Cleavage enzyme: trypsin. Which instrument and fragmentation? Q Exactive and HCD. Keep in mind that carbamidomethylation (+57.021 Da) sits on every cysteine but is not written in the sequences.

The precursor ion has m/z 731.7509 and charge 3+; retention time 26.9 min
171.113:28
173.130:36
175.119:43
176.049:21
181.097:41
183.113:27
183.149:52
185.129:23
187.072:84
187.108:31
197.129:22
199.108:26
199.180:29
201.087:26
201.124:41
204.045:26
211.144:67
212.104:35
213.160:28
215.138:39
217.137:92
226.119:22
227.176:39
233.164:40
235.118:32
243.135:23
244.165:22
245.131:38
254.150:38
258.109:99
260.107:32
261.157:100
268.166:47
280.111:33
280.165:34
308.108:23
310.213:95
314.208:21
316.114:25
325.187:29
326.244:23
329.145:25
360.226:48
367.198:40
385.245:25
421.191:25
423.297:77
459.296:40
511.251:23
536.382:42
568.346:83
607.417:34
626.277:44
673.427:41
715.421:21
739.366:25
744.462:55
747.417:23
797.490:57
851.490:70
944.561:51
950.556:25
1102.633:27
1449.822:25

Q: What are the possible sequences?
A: PLVIIAEDVEGEALATLVVNK
P(correct): 0.99

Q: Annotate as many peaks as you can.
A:
ion	m/z
a2	183.149
b2	211.144
int(GEA)	258.109
y2	261.157
b3	310.213
int(TLV)	314.208
int(AED)	316.114
int(LVI)	326.244
y3	360.226
int(ATLV)	385.245
b4	423.297
y4	459.296
b5	536.382
b6	607.417
y6	673.427
y7	744.462
b8	851.490
b9	950.556

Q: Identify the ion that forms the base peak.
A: Peak at m/z 261.157, assigned y2: the last 2 residues (NK), charge 1+.

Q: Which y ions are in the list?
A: y2, y3, y4, y6 and y7.

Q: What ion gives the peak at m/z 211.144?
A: m/z 211.144 is due to b2, that is, the first 2 residues (PL), charge 1+.